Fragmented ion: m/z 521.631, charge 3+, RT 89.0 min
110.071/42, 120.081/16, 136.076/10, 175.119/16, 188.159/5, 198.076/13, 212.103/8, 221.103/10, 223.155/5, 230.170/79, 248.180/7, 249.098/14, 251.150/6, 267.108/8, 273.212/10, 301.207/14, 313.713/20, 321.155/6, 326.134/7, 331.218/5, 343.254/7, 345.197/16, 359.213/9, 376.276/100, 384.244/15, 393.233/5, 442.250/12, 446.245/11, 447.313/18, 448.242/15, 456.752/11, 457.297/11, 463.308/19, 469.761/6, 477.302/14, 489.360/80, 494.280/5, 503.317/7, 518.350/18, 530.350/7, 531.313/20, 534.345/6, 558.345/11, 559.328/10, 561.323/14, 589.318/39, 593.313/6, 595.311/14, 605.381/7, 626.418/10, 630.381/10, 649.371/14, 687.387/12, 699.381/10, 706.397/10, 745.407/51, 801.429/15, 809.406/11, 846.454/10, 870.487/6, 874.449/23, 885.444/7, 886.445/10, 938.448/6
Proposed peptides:
#1 [TMT6plex]-LNTENLGESK[TMT6plex] (very strong)
Explained intensity: 28%
Bond coverage: 8 of 9
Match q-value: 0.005
Peaks accounted for:
110.071/42 [?], 120.081/16 [?], 136.076/10 [?], 175.119/16 [?], 188.159/5 [?], 198.076/13 [?], 212.103/8 [?], 221.103/10 [?], 223.155/5 [y2-18^2], 230.170/79 [intact tag], 248.180/7 [?], 249.098/14 [?], 251.150/6 [?], 267.108/8 [?], 273.212/10 [?], 301.207/14 [?], 313.713/20 [?], 321.155/6 [?], 326.134/7 [?], 331.218/5 [?], 343.254/7 [b1], 345.197/16 [?], 359.213/9 [?], 376.276/100 [y1], 384.244/15 [?], 393.233/5 [?], 442.250/12 [?], 446.245/11 [?], 447.313/18 [?], 448.242/15 [?], 456.752/11 [?], 457.297/11 [b2], 463.308/19 [y2], 469.761/6 [?], 477.302/14 [?], 489.360/80 [?], 494.280/5 [?], 503.317/7 [?], 518.350/18 [?], 530.350/7 [a3], 531.313/20 [?], 534.345/6 [?], 558.345/11 [b3], 559.328/10 [?], 561.323/14 [?], 589.318/39 [?], 593.313/6 [?], 595.311/14 [?], 605.381/7 [?], 626.418/10 [?], 630.381/10 [?], 649.371/14 [y4], 687.387/12 [b4], 699.381/10 [?], 706.397/10 [?], 745.407/51 [?], 801.429/15 [b5], 809.406/11 [?], 846.454/10 [?], 870.487/6 [?], 874.449/23 [?], 885.444/7 [?], 886.445/10 [?], 938.448/6 [?]

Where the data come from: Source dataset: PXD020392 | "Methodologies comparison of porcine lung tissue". The sample was sourced from Sus scrofa domesticus. The sample: material: lung tissue; tmt mix: control and hydrogen sulfide inhalation lung samples; fraction: fraction 4. Proteolysis was carried out with trypsin. Instrument: Orbitrap Fusion Lumos; fragmentation: HCD.